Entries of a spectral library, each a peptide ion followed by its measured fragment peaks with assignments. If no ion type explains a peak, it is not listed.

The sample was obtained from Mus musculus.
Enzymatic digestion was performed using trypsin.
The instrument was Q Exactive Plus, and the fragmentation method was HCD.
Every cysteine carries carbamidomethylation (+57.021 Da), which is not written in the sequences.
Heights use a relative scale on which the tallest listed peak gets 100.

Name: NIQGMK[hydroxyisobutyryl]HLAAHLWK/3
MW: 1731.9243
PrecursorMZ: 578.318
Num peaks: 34
101.0707 5 imm(Q)
110.0715 28 imm(H)
129.1021 7 y1-H2O
130.0867 7 y1-NH3
147.1131 13 y1
159.0919 13 imm(W)
200.1399 100 a2
223.1560 3 HL-CO internal
228.1357 11 b2
251.1508 6 HL internal
272.1771 5 LW-CO internal
280.1421 5 AAH internal
300.1743 3 LW internal
316.1676 5 y2-NH3
317.1311 3 QGM internal
322.1906 4 HLA internal
333.1926 32 y2
352.2000 2 K[hydroxyisobutyryl]H internal
393.2276 7 HLAA internal
403.2031 2 GMK[hydroxyisobutyryl] internal
446.2787 8 y3
488.2863 4 y8^2+
508.2663 12 AHLW internal
531.2791 3 b9-H2O^2+
540.2604 3 GMK[hydroxyisobutyryl]H internal
583.3384 5 y4
654.3690 4 y5
689.3821 8 y11^2+
725.4109 14 y6
744.8969 18 y12-NH3^2+
753.4086 4 y12^2+
838.4933 11 y7
975.5519 14 y8
1189.6957 3 y9
Assignment confidence: very likely